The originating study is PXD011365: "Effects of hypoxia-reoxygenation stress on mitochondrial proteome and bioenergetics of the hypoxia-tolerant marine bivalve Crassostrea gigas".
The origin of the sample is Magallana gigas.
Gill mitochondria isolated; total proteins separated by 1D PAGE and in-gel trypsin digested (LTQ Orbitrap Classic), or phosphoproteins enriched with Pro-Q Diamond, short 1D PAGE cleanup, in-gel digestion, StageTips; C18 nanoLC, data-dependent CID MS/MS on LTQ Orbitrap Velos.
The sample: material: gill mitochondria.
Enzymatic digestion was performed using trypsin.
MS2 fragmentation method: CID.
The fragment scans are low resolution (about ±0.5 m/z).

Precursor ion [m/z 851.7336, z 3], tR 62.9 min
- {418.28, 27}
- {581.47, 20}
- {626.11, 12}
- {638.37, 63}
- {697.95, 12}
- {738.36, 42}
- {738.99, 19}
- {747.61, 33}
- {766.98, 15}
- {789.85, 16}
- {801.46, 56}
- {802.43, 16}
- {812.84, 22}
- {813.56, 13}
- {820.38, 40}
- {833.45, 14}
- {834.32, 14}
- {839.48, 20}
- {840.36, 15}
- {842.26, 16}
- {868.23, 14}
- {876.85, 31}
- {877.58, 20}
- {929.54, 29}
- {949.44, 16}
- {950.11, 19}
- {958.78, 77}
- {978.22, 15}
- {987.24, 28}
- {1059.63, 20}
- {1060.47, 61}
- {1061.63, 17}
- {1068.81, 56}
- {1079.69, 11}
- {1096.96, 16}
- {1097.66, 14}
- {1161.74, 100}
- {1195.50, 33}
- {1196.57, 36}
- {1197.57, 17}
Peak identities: 418.28 -> y4, 581.47 -> y5 +Y, 638.37 -> y6 +G, 801.46 -> y7 +Y, 929.54 -> y8 +Q, 1060.47 -> y9 +M, 626.11 -> b10++, 697.95 -> b12++ +GS, 747.61 -> b13++ +V, 812.84 -> b14++ +M, 876.85 -> b15++ +Q, 958.78 -> b16++ +Y, 987.24 -> b17++ +G, 1068.81 -> b18++ +Y, 1096.96 -> b19++ +G, 1161.74 -> b20++ +E, 1079.69 -> y19-H2O++, 868.23 -> b15-H2O++, 978.22 -> b17-H2O++, 1059.63 -> b18-H2O++, 802.43 -> y7 13C, 1061.63 -> y9 13C
Candidate: LTYNRNPYDIGSVMQYGYGEGR [0.90]
Monoisotopic mass: 2552.1754 Da
Error: +1.4 ppm
Share of listed intensity explained: 66%
Residues whose order the peaks leave open: L1-I10, G11-S12, G21-R22